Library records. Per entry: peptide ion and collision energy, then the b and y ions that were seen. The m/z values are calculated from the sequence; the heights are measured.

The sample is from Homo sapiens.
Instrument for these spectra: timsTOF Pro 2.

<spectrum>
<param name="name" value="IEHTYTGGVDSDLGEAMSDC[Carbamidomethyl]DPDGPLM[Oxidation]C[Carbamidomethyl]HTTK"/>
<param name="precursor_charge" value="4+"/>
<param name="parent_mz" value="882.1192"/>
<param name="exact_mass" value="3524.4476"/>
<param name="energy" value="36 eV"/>
<peaks>
  <p mz="481.2405" intensity="31" annotation="b4"/>
  <p mz="530.7493" intensity="63" annotation="y9++"/>
  <p mz="537.2485" intensity="45" annotation="b10++"/>
  <p mz="636.7892" intensity="63" annotation="y11++"/>
  <p mz="638.2780" intensity="100" annotation="b12++"/>
  <p mz="723.3308" intensity="22" annotation="b14++"/>
  <p mz="745.3516" intensity="27" annotation="b6"/>
  <p mz="787.8521" intensity="58" annotation="b15++"/>
  <p mz="793.3331" intensity="33" annotation="y6"/>
  <p mz="802.3730" intensity="33" annotation="b7"/>
  <p mz="859.3945" intensity="26" annotation="b8"/>
  <p mz="875.3475" intensity="48" annotation="y15++"/>
  <p mz="940.8677" intensity="23" annotation="y16++"/>
  <p mz="958.4629" intensity="20" annotation="b9"/>
  <p mz="976.3863" intensity="60" annotation="y17++"/>
  <p mz="1060.4915" intensity="37" annotation="y9"/>
  <p mz="1069.4183" intensity="44" annotation="y19++"/>
  <p mz="1069.9357" intensity="29" annotation="b20++"/>
  <p mz="1073.4899" intensity="19" annotation="b10"/>
  <p mz="1125.9603" intensity="74" annotation="y20++"/>
  <p mz="1275.5488" intensity="14" annotation="b12"/>
</peaks>
</spectrum>

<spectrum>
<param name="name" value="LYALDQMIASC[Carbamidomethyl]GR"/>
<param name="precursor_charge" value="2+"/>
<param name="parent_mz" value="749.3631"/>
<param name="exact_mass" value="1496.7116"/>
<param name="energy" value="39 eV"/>
<peaks>
  <p mz="392.1711" intensity="75" annotation="y3"/>
  <p mz="479.2031" intensity="74" annotation="y4"/>
  <p mz="550.2402" intensity="60" annotation="y5"/>
  <p mz="663.3243" intensity="39" annotation="y6"/>
  <p mz="794.3647" intensity="27" annotation="y7"/>
  <p mz="835.4019" intensity="76" annotation="b7"/>
  <p mz="922.4233" intensity="47" annotation="y8"/>
  <p mz="1221.5714" intensity="100" annotation="y11"/>
  <p mz="1323.6072" intensity="67" annotation="b12"/>
</peaks>
</spectrum>

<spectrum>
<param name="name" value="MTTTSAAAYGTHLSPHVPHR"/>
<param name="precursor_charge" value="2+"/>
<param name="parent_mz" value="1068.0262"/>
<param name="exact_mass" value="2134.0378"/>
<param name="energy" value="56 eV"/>
<peaks>
  <p mz="409.2306" intensity="57" annotation="y3"/>
  <p mz="435.1908" intensity="32" annotation="b4"/>
  <p mz="508.2990" intensity="44" annotation="y4"/>
  <p mz="645.3580" intensity="30" annotation="y5"/>
  <p mz="664.2971" intensity="73" annotation="b7"/>
  <p mz="742.4107" intensity="100" annotation="y6"/>
  <p mz="829.4427" intensity="19" annotation="y7"/>
  <p mz="898.3975" intensity="31" annotation="b9"/>
  <p mz="942.5268" intensity="31" annotation="y8"/>
  <p mz="1237.6549" intensity="20" annotation="y11"/>
  <p mz="1306.6096" intensity="28" annotation="b13"/>
  <p mz="1400.7181" intensity="47" annotation="y12"/>
  <p mz="1700.8616" intensity="11" annotation="y16"/>
</peaks>
</spectrum>

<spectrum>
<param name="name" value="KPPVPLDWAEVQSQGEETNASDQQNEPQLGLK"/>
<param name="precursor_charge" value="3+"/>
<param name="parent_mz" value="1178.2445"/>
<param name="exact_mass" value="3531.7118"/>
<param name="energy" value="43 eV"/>
<peaks>
  <p mz="317.2183" intensity="30" annotation="y3"/>
  <p mz="422.2762" intensity="25" annotation="b4"/>
  <p mz="430.3024" intensity="24" annotation="y4"/>
  <p mz="632.4130" intensity="16" annotation="b6"/>
  <p mz="635.3253" intensity="48" annotation="y11++"/>
  <p mz="655.4138" intensity="100" annotation="y6"/>
  <p mz="680.8666" intensity="32" annotation="b12++"/>
  <p mz="714.3599" intensity="14" annotation="y13++"/>
  <p mz="724.3826" intensity="38" annotation="b13++"/>
  <p mz="747.4399" intensity="24" annotation="b7"/>
  <p mz="771.3813" intensity="31" annotation="y14++"/>
  <p mz="784.4564" intensity="57" annotation="y7"/>
  <p mz="788.4119" intensity="24" annotation="b14++"/>
  <p mz="881.4440" intensity="41" annotation="b16++"/>
  <p mz="886.4265" intensity="39" annotation="y16++"/>
  <p mz="898.4993" intensity="26" annotation="y8"/>
  <p mz="933.5193" intensity="15" annotation="b8"/>
  <p mz="945.9653" intensity="33" annotation="b17++"/>
  <p mz="950.9478" intensity="18" annotation="y17++"/>
  <p mz="979.4585" intensity="38" annotation="y18++"/>
  <p mz="996.4891" intensity="19" annotation="b18++"/>
  <p mz="1004.5564" intensity="18" annotation="b9"/>
  <p mz="1026.5579" intensity="36" annotation="y9"/>
  <p mz="1043.4878" intensity="24" annotation="y19++"/>
  <p mz="1053.5105" intensity="59" annotation="b19++"/>
  <p mz="1087.0038" intensity="33" annotation="y20++"/>
  <p mz="1089.0291" intensity="45" annotation="b20++"/>
  <p mz="1132.5452" intensity="51" annotation="b21++"/>
  <p mz="1133.5990" intensity="27" annotation="b10"/>
  <p mz="1151.0331" intensity="36" annotation="y21++"/>
  <p mz="1154.6165" intensity="30" annotation="y10"/>
  <p mz="1190.0586" intensity="13" annotation="b22++"/>
  <p mz="1232.6674" intensity="16" annotation="b11"/>
  <p mz="1254.0879" intensity="54" annotation="b23++"/>
  <p mz="1265.0886" intensity="24" annotation="y23++"/>
  <p mz="1269.6433" intensity="14" annotation="y11"/>
  <p mz="1356.6754" intensity="51" annotation="y12"/>
  <p mz="1427.7125" intensity="25" annotation="y13"/>
  <p mz="1439.6599" intensity="80" annotation="b26++"/>
  <p mz="1447.7579" intensity="35" annotation="b13"/>
  <p mz="1541.7554" intensity="9" annotation="y14"/>
  <p mz="1552.2156" intensity="21" annotation="b28++"/>
  <p mz="1556.2288" intensity="26" annotation="y28++"/>
  <p mz="1575.8165" intensity="13" annotation="b14"/>
</peaks>
</spectrum>

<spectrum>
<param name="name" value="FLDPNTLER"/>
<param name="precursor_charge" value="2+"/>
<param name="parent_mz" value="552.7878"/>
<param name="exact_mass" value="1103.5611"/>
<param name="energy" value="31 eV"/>
<peaks>
  <p mz="261.1598" intensity="17" annotation="b2"/>
  <p mz="304.1616" intensity="39" annotation="y2"/>
  <p mz="376.1867" intensity="22" annotation="b3"/>
  <p mz="417.2456" intensity="14" annotation="y3"/>
  <p mz="518.2933" intensity="18" annotation="y4"/>
  <p mz="632.3362" intensity="23" annotation="y5"/>
  <p mz="688.3301" intensity="20" annotation="b6"/>
  <p mz="729.3890" intensity="100" annotation="y6"/>
  <p mz="844.4159" intensity="70" annotation="y7"/>
  <p mz="957.5000" intensity="18" annotation="y8"/>
</peaks>
</spectrum>

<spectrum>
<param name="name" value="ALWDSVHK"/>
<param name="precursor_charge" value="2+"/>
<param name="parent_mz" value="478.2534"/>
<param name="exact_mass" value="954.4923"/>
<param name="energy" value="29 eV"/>
<peaks>
  <p mz="284.1717" intensity="61" annotation="y2"/>
  <p mz="470.2722" intensity="100" annotation="y4"/>
  <p mz="585.2991" intensity="77" annotation="y5"/>
  <p mz="771.3784" intensity="92" annotation="y6"/>
  <p mz="809.3940" intensity="71" annotation="b7"/>
  <p mz="884.4625" intensity="87" annotation="y7"/>
</peaks>
</spectrum>

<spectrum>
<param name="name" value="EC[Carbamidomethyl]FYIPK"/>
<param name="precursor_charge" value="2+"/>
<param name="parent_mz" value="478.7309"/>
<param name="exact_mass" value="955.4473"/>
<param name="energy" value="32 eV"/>
<peaks>
  <p mz="244.1656" intensity="100" annotation="y2"/>
  <p mz="290.0805" intensity="38" annotation="b2"/>
  <p mz="357.2496" intensity="77" annotation="y3"/>
  <p mz="437.1489" intensity="53" annotation="b3"/>
  <p mz="520.3130" intensity="58" annotation="y4"/>
  <p mz="600.2123" intensity="38" annotation="b4"/>
  <p mz="667.3813" intensity="62" annotation="y5"/>
  <p mz="827.4120" intensity="41" annotation="y6"/>
</peaks>
</spectrum>

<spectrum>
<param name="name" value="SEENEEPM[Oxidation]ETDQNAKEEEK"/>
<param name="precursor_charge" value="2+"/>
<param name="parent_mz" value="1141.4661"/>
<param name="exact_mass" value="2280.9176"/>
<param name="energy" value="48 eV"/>
<peaks>
  <p mz="589.2100" intensity="59" annotation="b5"/>
  <p mz="718.2526" intensity="43" annotation="b6"/>
  <p mz="975.4742" intensity="100" annotation="y8"/>
  <p mz="1307.4580" intensity="36" annotation="b11"/>
  <p mz="1564.6796" intensity="49" annotation="y13"/>
</peaks>
</spectrum>

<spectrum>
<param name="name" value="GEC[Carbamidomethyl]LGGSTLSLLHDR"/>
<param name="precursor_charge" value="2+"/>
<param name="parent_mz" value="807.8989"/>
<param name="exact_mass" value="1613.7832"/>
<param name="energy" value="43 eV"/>
<peaks>
  <p mz="290.1459" intensity="43" annotation="y2"/>
  <p mz="347.1020" intensity="100" annotation="b3"/>
  <p mz="427.2048" intensity="40" annotation="y3"/>
  <p mz="517.2075" intensity="64" annotation="b5"/>
  <p mz="540.2889" intensity="33" annotation="y4"/>
  <p mz="574.2290" intensity="25" annotation="b6"/>
  <p mz="653.3729" intensity="43" annotation="y5"/>
  <p mz="661.2610" intensity="47" annotation="b7"/>
  <p mz="740.4050" intensity="77" annotation="y6"/>
  <p mz="853.4890" intensity="19" annotation="y7"/>
  <p mz="954.5367" intensity="28" annotation="y8"/>
  <p mz="1041.5687" intensity="38" annotation="y9"/>
  <p mz="1098.5902" intensity="38" annotation="y10"/>
  <p mz="1155.6117" intensity="73" annotation="y11"/>
  <p mz="1268.6957" intensity="24" annotation="y12"/>
</peaks>
</spectrum>

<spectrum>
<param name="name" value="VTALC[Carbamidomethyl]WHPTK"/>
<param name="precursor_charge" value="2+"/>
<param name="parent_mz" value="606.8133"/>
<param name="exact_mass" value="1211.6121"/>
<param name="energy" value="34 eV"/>
<peaks>
  <p mz="272.1605" intensity="33" annotation="b3"/>
  <p mz="345.2133" intensity="100" annotation="y3"/>
  <p mz="385.2445" intensity="21" annotation="b4"/>
  <p mz="482.2722" intensity="34" annotation="y4"/>
  <p mz="545.2752" intensity="57" annotation="b5"/>
  <p mz="668.3515" intensity="43" annotation="y5"/>
  <p mz="731.3545" intensity="13" annotation="b6"/>
  <p mz="828.3821" intensity="96" annotation="y6"/>
  <p mz="868.4134" intensity="20" annotation="b7"/>
  <p mz="941.4662" intensity="54" annotation="y7"/>
  <p mz="1012.5033" intensity="87" annotation="y8"/>
  <p mz="1066.5139" intensity="18" annotation="b9"/>
  <p mz="1113.5510" intensity="48" annotation="y9"/>
</peaks>
</spectrum>

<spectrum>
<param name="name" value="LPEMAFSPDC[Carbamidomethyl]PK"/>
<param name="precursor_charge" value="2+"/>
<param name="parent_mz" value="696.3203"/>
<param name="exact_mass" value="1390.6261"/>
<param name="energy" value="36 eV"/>
<peaks>
  <p mz="404.1962" intensity="55" annotation="y3"/>
  <p mz="471.2272" intensity="48" annotation="b4"/>
  <p mz="519.2231" intensity="73" annotation="y4"/>
  <p mz="542.2643" intensity="38" annotation="b5"/>
  <p mz="616.2759" intensity="93" annotation="y5"/>
  <p mz="689.3327" intensity="100" annotation="b6"/>
  <p mz="703.3079" intensity="74" annotation="y6"/>
  <p mz="776.3647" intensity="25" annotation="b7"/>
  <p mz="850.3763" intensity="70" annotation="y7"/>
  <p mz="921.4135" intensity="10" annotation="y8"/>
  <p mz="988.4445" intensity="26" annotation="b9"/>
  <p mz="1052.4540" intensity="27" annotation="y9"/>
  <p mz="1148.4751" intensity="26" annotation="b10"/>
  <p mz="1181.4966" intensity="57" annotation="y10"/>
</peaks>
</spectrum>

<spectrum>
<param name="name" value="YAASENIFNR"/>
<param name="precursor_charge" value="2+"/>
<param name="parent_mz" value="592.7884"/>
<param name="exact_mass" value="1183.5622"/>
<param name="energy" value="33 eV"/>
<peaks>
  <p mz="436.2303" intensity="45" annotation="y3"/>
  <p mz="549.3143" intensity="51" annotation="y4"/>
  <p mz="636.2624" intensity="31" annotation="b6"/>
  <p mz="663.3573" intensity="23" annotation="y5"/>
  <p mz="792.3999" intensity="42" annotation="y6"/>
  <p mz="879.4319" intensity="100" annotation="y7"/>
  <p mz="950.4690" intensity="49" annotation="y8"/>
  <p mz="1021.5061" intensity="66" annotation="y9"/>
</peaks>
</spectrum>